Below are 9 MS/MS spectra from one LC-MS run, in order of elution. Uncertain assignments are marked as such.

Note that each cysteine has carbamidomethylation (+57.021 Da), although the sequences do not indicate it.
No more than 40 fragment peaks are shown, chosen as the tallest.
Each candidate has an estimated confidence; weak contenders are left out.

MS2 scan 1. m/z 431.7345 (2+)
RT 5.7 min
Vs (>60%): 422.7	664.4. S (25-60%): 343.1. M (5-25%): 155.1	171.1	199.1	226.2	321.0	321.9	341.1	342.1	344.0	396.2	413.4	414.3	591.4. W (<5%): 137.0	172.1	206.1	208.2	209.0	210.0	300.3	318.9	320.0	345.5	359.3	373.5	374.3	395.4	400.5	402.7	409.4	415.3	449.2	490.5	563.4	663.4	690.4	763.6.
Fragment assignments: 449.2 y4; 563.4 y5; 664.4 y6; 763.6 y7; 199.1 b2; 300.3 b3; 396.2 b4-H2O; 171.1 a2; 422.7 parent-H2O++
Matches:
  VVTNSNTK, probability 0.90
Formula: C35H63N11O14; Bond coverage: 4 of 7; Neutral mass: 861.454 Da

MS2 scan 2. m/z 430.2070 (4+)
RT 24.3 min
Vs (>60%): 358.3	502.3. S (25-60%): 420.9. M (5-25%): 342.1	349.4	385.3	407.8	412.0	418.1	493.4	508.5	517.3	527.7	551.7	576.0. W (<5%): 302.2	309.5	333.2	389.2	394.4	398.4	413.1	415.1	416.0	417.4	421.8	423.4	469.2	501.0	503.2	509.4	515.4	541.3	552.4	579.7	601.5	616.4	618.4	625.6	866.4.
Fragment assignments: 389.2 y3; 517.3 y4; 618.4 y5; 358.3 y6++; 508.5 y9++; 551.7 y10++; 625.6 y11++; 469.2 b5; 502.3 b10++; 493.4 b10-H2O++
Matches:
  HGGGCFSGKDPTKVDR, probability 0.99
Formula: C71H112N24O24S; Bond coverage: 7 of 15; Neutral mass: 1716.799 Da

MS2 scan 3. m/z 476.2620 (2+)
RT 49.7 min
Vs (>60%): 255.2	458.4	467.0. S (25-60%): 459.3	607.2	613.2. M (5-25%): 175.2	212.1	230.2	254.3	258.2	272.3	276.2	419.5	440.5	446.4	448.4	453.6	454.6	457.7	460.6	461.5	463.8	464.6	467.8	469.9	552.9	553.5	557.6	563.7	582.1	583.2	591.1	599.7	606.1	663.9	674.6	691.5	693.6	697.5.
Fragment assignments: none
Matches: no peptide assigned
Neutral mass: 950.509 Da

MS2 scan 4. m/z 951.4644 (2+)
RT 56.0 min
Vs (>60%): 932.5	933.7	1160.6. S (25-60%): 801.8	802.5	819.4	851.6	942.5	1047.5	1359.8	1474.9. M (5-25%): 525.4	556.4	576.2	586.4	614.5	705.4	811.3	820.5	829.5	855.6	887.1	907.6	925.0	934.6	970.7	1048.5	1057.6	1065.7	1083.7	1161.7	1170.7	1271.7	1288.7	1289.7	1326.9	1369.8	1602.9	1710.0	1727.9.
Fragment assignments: 576.2 y5; 705.4 y6; 819.4 y7; 932.5 y8; 1047.5 y9; 1160.6 y10; 1288.7 y11; 1359.8 y12; 1474.9 y13; 1602.9 y14; 801.8 y14++; 851.6 y15++; 887.1 y16++; 614.5 b6; 855.6 b8; 970.7 b9; 1083.7 b10; 1326.9 b12; 1727.9 b16; 1271.7 y11-NH3; 525.4 b5-H2O; 1065.7 b10-H2O; 1710.0 b16-H2O; 586.4 a6; 942.5 parent-H2O++; 820.5 y7 iso1; 1048.5 y9 iso1; 1161.7 y10 iso1; 1289.7 y11 iso1
Matches:
  EAVKDAQLDINENTADR, probability 0.99
Formula: C77H128N24O32; Bond coverage: 13 of 16; Neutral mass: 1900.914 Da

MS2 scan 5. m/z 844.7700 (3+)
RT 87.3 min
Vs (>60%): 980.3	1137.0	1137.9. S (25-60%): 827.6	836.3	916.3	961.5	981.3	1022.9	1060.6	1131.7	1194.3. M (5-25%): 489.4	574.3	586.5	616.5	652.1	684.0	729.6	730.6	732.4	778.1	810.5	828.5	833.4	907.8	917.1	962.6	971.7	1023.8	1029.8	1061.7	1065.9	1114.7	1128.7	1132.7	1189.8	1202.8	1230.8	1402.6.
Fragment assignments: 489.4 y4; 732.4 y6; 961.5 y8; 1060.6 y9; 1131.7 y10; 1230.8 y11; 729.6 y13++; 916.3 y16++; 980.3 y17++; 1029.8 y18++; 574.3 b6; 1189.8 b11; 652.1 b12++; 1022.9 b19++; 1137.0 b21++; 586.5 b11-H2O++ or y5-H2O; 1061.7 y9 iso1; 1132.7 y10 iso1
Matches:
  SNSDAVKPYINIVAVNDKDLDNK, probability 0.99
Formula: C109H178N30O39; Bond coverage: 12 of 22; Neutral mass: 2531.288 Da

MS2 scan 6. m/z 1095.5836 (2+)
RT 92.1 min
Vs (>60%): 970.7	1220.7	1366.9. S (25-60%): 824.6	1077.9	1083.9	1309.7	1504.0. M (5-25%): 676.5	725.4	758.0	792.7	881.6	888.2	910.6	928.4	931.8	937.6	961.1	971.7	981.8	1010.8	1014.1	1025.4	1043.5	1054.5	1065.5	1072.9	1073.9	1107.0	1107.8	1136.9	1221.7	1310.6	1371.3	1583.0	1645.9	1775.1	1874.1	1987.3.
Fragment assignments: 970.7 y9; 1083.9 y10; 1309.7 y12; 1366.9 y13; 1504.0 y14; 910.6 y17++; 961.1 y18++; 1010.8 y19++; 824.6 b8; 881.6 b9; 1107.8 b11; 1220.7 b12; 1645.9 b16; 1775.1 b17; 888.2 b17++; 1874.1 b18; 1987.3 b19; 971.7 y9 iso1; 1221.7 b12 iso1; 1310.6 y12 iso1
Matches:
  VAVTGQMHGPELPNTIEVLGK, probability 0.99
Formula: C96H160N26O30S; Bond coverage: 12 of 20; Neutral mass: 2189.153 Da

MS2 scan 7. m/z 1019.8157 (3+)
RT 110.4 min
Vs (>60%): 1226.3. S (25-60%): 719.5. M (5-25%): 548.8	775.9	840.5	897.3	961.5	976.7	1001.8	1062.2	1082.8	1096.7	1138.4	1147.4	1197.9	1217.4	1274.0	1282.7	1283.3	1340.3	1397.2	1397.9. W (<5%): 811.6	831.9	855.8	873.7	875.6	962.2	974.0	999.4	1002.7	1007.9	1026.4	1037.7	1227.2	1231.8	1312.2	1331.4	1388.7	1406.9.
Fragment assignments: 1096.7 y9; 548.8 y9++; 719.5 y12++; 775.9 y13++; 840.5 y14++; 897.3 y15++; 961.5 y16++; 1026.4 y17++; 1082.8 y18++; 1147.4 y19++; 1197.9 y20++; 1226.3 y21++; 1282.7 y22++; 855.8 y22+++; 1340.3 y23++; 1397.2 y24++; 1406.9 b24++; 1138.4 y19-H2O++; 1217.4 y21-H2O++; 1331.4 y23-H2O++
Matches:
  YTNDLGTEIEEIEIPEDHLDRAEEAR, probability 0.99
Formula: C129H201N35O51; Bond coverage: 15 of 25; Neutral mass: 3056.425 Da

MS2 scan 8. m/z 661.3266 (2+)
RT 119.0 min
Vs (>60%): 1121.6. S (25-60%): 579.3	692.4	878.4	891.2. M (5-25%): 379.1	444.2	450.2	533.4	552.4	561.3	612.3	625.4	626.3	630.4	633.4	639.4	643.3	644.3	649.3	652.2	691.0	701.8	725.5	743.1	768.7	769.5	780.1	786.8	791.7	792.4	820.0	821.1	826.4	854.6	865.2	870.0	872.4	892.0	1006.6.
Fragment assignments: 379.1 y3; 450.2 y4; 579.3 y5; 692.4 y6; 878.4 y7; 1006.6 y8; 1121.6 y9; 444.2 b4; 630.4 b5; 872.4 b7; 552.4 y9-H2O++; 612.3 b5-H2O; 561.3 y5-H2O or y9++; 652.2 parent-H2O++
Matches:
  TVDQWIEAMTK, probability 0.99
Formula: C58H92N14O19S; Bond coverage: 7 of 10; Neutral mass: 1320.639 Da

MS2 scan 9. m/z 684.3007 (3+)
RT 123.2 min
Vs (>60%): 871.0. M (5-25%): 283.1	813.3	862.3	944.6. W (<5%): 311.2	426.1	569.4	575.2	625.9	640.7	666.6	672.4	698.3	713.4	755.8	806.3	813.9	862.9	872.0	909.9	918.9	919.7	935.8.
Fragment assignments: 698.3 b14++; 755.8 b15++; 813.3 b16++
Matches:
  RDGGCRADHQGAGGDDPPGR, probability 0.80
Neutral mass: 2049.880 Da

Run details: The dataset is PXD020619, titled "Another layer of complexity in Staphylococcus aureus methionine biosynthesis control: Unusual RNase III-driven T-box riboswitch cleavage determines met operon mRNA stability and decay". In terms of species, the sample is from Staphylococcus aureus subsp. aureus str. Newman. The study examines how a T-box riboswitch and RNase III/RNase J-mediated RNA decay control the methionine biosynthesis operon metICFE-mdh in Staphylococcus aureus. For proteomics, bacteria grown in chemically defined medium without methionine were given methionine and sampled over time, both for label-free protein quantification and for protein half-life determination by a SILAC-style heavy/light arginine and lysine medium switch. The peptides result from digestion with trypsin. The fragmentation method was CID. Low-resolution MS/MS; allow 0.5 m/z on fragment masses.